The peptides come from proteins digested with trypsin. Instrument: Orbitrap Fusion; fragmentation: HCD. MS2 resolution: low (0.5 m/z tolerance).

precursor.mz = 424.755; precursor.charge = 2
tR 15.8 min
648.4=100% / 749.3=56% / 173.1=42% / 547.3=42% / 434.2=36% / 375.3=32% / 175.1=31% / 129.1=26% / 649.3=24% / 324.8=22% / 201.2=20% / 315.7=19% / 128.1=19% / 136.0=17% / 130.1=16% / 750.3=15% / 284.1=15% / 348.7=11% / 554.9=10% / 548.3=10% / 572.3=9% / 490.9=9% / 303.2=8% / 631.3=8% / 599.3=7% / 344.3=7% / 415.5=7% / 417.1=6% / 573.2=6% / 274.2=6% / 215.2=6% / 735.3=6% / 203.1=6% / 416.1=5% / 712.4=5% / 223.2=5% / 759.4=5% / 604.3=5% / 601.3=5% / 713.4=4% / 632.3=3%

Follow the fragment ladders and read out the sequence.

From precursor m/z 424.755 and charge 2+, the neutral mass comes to 847.495 Da.

y fragments, read from the C-terminus, starting with one water and one proton (19.018):
y1 175.1: +156.1 = R
y2 303.2: +128.1 = K/Q
y3 434.2: +131.0 = M
y4 547.3: +113.1 = L/I
y5 648.4: +101.1 = T
y6 749.3: +100.9 = T
Going from the last y ion to the whole peptide (MH+): 99.2 = V

The peptide comes out as VTTLMKR, calculated mass 847.495 Da. Telling L from I or K from Q takes more than these masses.

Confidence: almost certain, 99%
Fragment assignments: y5 = 648.4, y6 = 749.3, a2 = 173.1, y4 = 547.3, y3 = 434.2, y6(2+) = 375.3, y1 = 175.1, y5 13C = 649.3, y5(2+) = 324.8, b2 = 201.2, y5-H2O(2+) = 315.7, y6 13C = 750.3, b3-H2O = 284.1, y4 13C = 548.3, y2 = 303.2, y5-NH3 = 631.3, y3-NH3 = 417.1, y5-NH3 13C = 632.3